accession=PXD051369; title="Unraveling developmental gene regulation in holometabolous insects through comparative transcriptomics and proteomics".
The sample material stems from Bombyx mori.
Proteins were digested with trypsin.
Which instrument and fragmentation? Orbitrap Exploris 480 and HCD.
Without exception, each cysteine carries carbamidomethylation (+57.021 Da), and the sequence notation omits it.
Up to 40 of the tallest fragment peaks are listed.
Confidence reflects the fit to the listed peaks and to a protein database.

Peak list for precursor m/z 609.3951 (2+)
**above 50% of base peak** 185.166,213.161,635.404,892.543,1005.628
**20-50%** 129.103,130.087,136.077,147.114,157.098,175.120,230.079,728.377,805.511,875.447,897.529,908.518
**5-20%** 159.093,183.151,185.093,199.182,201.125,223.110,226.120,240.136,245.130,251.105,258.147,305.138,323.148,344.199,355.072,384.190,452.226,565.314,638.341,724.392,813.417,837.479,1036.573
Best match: VLISGLPLHIR (0.99)
PTMs: none
Molecular formula: C57H100N16O13
Monoisotopic mass: 1216.7656 Da
Bond coverage: 5 of 10
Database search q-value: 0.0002
Order not fixed by the main ion series: V1-L2, G5-L6, P7-I10
Peak annotations:
175.120 → y1
185.166 → a2
201.125 → int(IS)
213.161 → b2
240.136 → int(ISG-H2O)
258.147 → int(ISG)
635.404 → y5
805.511 → y7
892.543 → y8
1005.628 → y9
Further peaks fit a co-eluting peptide: DNLFYIYNR, charge 2, m/z 609.30; its peaks: b2 230.079, y3 452.226, y4 565.314, y5 728.377, y6 875.447